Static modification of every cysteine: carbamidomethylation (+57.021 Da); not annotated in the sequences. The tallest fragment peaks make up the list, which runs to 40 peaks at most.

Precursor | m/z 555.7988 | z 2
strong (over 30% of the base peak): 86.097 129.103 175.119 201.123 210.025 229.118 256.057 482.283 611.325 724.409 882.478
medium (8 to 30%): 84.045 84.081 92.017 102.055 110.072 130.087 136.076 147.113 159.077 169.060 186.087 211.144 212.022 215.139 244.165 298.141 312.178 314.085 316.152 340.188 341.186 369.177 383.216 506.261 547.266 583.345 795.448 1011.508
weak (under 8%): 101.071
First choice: VESALEVAHR
ID confidence: secure, 99%
Could also be: n/a
Calculated monoisotopic mass: 1109.5829 Da; Mass error: +0.1 ppm; Backbone bonds with an ion: 9 of 9; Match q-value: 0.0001; Protein match: Zinc finger and BTB domain containing 12 (Zbtb12, Q9Z150); Residues: 213-222; Precursor neutral mass: 1109.583 Da; Stretches of unproven order: none
Ion assignments: 175.119 y1; 312.178 y2; 383.216 y3; 482.283 y4; 611.325 y5; 724.409 y6; 795.448 y7; 882.478 y8; 506.261 y9²⁺; 229.118 b2; 316.152 b3; 298.141 b3-H2O; 369.177 b4-H2O; 201.123 a2; 159.077 int(SA); 84.045 Imm-E-H2O; 86.097 Imm-L/I; 102.055 Imm-E; 110.072 Imm-H

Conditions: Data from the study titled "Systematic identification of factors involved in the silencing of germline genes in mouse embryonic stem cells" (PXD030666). The sample derives from Mus musculus. Lysis in Tris/NaCl/Triton buffer with sonication; anti-USP7 immunoprecipitation on Protein A/G magnetic beads; SDS elution; trypsin digestion; nanoLC-MS/MS on EASY-nLC 1000 coupled to a Q Exactive Plus. Enzyme: trypsin. MS instrument: Q Exactive Plus.